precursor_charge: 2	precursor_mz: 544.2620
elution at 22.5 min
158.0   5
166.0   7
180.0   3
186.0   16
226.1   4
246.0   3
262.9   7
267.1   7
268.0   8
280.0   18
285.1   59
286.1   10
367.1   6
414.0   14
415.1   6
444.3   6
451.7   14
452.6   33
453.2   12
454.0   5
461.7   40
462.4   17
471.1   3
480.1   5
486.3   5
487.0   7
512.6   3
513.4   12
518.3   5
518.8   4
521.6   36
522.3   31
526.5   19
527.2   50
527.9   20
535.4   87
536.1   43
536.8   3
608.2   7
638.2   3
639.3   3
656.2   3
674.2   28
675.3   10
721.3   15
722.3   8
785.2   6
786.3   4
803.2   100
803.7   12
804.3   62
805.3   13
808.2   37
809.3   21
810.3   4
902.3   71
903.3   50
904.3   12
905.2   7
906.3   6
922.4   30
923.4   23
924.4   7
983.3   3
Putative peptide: NAVEGHLSNF (99%)
PTMs: none | Chemical formula: C47H70N14O16 | Calculated mass: 1086.5094 Da | Precursor error: +0.0 ppm | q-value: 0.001 | Protein: Vitamin B12-dependent ribonucleotide reductase (nrdB2, Q9HPG8) | Organism: Halobacterium salinarum | Neutral mass: 1086.509 Da | Peptide ends: one end was not made by the enzyme | Order not shown by the fragments: N1-A2
Peak identities:
ion	m/z
a2	158.0
y1	166.0
b2	186.0
y2-NH3	262.9
b3-H2O	267.1
b3-NH3	268.0
y2	280.0
b3	285.1
y3	367.1
b4	414.0
b4 isotope	415.1
y8^2	451.7
b9^2	461.7
b5	471.1
y4	480.1
prec-H2O^2	535.4
prec-NH3^2	536.1
b6	608.2
y6-H2O	656.2
y6	674.2
y6 isotope	675.3
b7	721.3
b7 isotope	722.3
y7-H2O	785.2
y7	803.2
b8	808.2
b8 isotope	809.3
y8	902.3
y8 isotope	903.3
b9	922.4
b9 isotope	923.4

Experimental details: Organisms in this study: Halobacterium salinarum and Homo sapiens. Cells lysed; gas vesicles removed by flotation and ultracentrifugation (GV-depleted lysate); proteins trypsin-digested, C18 spin-column cleanup; LC-MS/MS on LTQ-Orbitrap XL, SEQUEST search. Recorded for this sample: strain: NRC-1; material: gas vesicle-depleted cell lysate; medium: complex Halobacterium medium with trace metals (CM+). The proteins underwent trypsin digestion. For these spectra the fragmentation method was CID. Fragment m/z values are accurate only to about 0.5.